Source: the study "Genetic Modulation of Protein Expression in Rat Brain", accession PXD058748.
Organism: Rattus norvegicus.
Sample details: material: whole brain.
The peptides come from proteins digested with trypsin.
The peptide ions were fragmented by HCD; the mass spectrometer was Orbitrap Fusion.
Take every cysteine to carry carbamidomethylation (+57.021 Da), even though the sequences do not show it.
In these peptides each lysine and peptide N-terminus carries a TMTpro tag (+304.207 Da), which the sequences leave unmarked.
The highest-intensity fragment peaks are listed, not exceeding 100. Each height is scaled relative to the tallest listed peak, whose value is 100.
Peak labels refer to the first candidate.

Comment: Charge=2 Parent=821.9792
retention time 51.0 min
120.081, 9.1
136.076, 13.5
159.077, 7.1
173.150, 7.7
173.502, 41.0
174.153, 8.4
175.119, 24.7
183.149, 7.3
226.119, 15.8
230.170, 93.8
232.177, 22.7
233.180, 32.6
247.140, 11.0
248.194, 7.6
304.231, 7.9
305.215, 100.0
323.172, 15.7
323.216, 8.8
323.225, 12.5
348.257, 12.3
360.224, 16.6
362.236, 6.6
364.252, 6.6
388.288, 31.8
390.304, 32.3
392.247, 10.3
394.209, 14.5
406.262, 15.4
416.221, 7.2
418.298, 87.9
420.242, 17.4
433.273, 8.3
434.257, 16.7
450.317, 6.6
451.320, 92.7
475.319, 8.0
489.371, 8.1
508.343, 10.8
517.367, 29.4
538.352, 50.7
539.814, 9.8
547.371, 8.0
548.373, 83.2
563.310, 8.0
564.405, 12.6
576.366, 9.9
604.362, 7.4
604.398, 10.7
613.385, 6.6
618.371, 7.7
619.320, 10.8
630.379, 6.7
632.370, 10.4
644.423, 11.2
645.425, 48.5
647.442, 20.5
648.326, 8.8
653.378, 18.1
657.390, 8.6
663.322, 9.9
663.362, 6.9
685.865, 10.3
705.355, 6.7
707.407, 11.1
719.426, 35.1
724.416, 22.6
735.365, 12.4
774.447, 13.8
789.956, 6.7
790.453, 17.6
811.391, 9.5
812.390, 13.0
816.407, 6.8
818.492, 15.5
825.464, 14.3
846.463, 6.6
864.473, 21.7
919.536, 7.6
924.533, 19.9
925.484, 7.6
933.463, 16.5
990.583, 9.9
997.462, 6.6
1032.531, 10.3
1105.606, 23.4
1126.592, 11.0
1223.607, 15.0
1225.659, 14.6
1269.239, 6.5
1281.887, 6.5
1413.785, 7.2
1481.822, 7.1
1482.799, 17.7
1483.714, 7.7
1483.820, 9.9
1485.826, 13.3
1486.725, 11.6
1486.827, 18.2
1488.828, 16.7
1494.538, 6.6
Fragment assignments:
intact tag 305.215
a1+ 390.304
b1+ 418.298
y1+ 451.320
a2+ 489.371
b2+ 517.367
y2+ 538.352
b3+ 604.398
y3+ 653.378
b4+ 719.426
y4+ 724.416
b5+ 818.492
y5+ 825.464
b6+ 919.536
y6+ 924.533
b7+ 990.583
b8+ 1105.606
y8+ 1126.592
y9+ 1225.659
Sequences that fit:
1. LVSDVTADSK (prob. 0.99)
Chemical formula: C59[13C]14H125N13[15N]4O24; Precursor error: +0.2 ppm; Explained intensity: 34%; Source protein: Phospholipase D family, member 5 (Pld5, F1MA92); Location: 185-194; Protein's organism: Rattus norvegicus; Precursor neutral mass: 1641.944 Da